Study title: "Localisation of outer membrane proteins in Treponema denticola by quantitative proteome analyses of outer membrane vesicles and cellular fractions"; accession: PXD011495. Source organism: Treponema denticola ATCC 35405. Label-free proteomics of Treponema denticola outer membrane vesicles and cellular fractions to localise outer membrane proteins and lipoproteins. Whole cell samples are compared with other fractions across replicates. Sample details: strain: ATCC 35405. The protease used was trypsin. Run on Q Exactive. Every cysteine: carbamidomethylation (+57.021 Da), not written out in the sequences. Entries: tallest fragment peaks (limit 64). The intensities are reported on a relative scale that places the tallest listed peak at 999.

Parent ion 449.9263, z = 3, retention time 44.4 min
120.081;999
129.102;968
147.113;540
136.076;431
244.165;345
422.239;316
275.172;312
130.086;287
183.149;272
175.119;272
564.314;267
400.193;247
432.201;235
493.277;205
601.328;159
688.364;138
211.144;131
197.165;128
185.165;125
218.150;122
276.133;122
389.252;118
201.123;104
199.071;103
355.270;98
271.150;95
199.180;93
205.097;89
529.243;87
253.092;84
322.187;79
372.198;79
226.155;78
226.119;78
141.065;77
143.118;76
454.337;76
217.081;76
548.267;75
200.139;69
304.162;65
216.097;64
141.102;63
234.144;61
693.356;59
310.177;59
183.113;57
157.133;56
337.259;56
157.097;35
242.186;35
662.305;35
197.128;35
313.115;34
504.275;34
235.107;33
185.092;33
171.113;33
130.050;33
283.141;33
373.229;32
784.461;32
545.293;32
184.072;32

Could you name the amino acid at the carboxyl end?
Lysine, symbol K.

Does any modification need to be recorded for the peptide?
No.

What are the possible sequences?
KIIVGGSEAAFGAK (confidence 0.99)

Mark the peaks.
F immonium = 120.08; y1-H2O = 129.10; y1-NH3 = 130.09; y1 = 147.11; y2-H2O = 200.14; y2-NH3 = 201.12; y2 = 218.15; b2 = 242.19; y3 = 275.17; AFG internal = 276.13; b3-H2O = 337.26; b3 = 355.27; y4 = 422.24; b4 = 454.34; y5 = 493.28; y6 = 564.31; b13++ = 601.33; y7 = 693.36; b8 = 784.46